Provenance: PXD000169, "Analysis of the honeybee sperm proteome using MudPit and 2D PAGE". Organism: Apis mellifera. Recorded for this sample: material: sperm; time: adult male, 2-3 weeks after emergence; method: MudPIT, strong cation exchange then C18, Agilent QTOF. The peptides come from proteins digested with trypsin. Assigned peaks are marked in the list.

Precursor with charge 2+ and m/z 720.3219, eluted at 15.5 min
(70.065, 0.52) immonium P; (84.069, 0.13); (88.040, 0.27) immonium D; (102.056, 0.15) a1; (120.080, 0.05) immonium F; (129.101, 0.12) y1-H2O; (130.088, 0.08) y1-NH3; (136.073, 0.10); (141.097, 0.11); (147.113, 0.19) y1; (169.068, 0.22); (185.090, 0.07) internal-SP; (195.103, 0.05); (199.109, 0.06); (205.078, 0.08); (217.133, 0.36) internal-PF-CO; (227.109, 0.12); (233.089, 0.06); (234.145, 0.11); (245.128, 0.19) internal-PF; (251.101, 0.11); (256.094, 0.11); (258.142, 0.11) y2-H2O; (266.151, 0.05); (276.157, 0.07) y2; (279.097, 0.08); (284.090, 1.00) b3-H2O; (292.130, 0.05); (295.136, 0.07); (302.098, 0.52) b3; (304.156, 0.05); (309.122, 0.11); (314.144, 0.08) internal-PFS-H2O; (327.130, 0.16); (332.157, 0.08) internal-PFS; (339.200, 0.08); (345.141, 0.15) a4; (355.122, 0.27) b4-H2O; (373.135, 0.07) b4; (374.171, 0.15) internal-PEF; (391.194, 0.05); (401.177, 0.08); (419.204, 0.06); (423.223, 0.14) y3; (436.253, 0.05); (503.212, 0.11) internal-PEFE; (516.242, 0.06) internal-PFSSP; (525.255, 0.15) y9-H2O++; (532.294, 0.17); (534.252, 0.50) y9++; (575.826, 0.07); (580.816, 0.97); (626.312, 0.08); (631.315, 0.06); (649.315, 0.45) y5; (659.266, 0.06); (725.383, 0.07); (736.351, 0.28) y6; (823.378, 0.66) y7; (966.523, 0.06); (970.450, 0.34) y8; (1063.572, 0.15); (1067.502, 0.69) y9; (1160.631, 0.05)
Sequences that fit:
* EGDAPFSSPEFEK (very strong)
Molecular formula: C64H90N14O24
Monoisotopic mass: 1438.6252 Da
Mass error: +2.8 ppm
Bond coverage: 9 of 12
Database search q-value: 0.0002
Protein match: Uncharacterized protein LOC409179 (409179, A0A7M7R3E7)
Observed mass: 1438.629 Da
Specificity: one end was not made by the enzyme